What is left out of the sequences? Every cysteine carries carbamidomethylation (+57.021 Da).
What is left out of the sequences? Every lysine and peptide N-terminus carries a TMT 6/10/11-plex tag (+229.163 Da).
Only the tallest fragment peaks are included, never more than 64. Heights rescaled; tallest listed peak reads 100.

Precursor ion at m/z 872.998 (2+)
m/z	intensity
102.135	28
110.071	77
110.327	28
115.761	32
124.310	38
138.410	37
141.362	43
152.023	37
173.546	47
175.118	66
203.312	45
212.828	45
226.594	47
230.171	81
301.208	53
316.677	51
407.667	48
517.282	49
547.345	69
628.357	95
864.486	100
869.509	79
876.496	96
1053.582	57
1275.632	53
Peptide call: AAQGALQPSLYQIR - fairly confident
Matched intensity: 45% | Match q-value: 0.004 | Source protein: FLII actin remodeling protein (FLII, A0ABI8AFV7)
Explained peaks:
175.118  y1+
230.171  intact tag
301.208  b1+
628.357  b5+
864.486  precursor-NH3++
869.509  b7+
876.496  y7+
1053.582  b9+

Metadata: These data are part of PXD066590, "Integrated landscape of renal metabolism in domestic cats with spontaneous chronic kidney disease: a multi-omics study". Organism of origin: Felis catus. Sample details: material: kidney medulla. Digestion enzyme: trypsin. The instrument was Orbitrap Fusion Lumos.